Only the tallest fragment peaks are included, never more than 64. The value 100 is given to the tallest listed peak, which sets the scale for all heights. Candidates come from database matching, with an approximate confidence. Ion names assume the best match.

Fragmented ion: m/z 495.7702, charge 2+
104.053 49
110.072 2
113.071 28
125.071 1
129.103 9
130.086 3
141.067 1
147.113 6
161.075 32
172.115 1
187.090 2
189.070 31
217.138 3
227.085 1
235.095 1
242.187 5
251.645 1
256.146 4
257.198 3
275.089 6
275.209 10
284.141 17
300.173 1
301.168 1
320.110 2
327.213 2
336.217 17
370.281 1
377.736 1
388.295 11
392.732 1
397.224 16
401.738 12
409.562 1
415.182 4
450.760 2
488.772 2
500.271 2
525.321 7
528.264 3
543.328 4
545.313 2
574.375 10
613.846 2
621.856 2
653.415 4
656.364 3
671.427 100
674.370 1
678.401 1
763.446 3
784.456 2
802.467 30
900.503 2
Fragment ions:
m/z 147.113: y1
m/z 275.209: y2
m/z 388.295: y3
m/z 574.375: y4
m/z 671.427: y5
m/z 336.217: y5^2
m/z 802.467: y6
m/z 401.738: y6^2
m/z 189.070: b2
m/z 320.110: b3
m/z 129.103: y1-H2O
m/z 130.086: y1-NH3
m/z 257.198: y2-H2O
m/z 370.281: y3-H2O
m/z 161.075: a2
m/z 242.187: internal-LK
m/z 256.146: internal-PW-CO
m/z 284.141: internal-PW
m/z 300.173: internal-WL
m/z 397.224: internal-PWL
m/z 415.182: internal-MPW
m/z 525.321: internal-PWLK
m/z 528.264: internal-MPWL
m/z 104.053: imm M
Peptide candidates:
- GMMPWLKK, 99%
Modifications: none | Mass error: +6.8 ppm | Source protein: Ketol-acid reductoisomerase (NADP(+)) (ilvC, Q72CA6) | Residues: 322-329 | Organism: Nitratidesulfovibrio vulgaris | Observed mass: 989.526 Da

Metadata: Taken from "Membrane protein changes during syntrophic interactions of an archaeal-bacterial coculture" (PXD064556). Organisms in this study: Nitratidesulfovibrio vulgaris str. Hildenborough and Methanococcus maripaludis S2. Conditions of this sample: material: whole cells; medium: CCMA medium, anaerobic, 37 °C; time: stationary phase. The peptides come from proteins digested with trypsin. Acquisition: HCD on Orbitrap Exploris 480.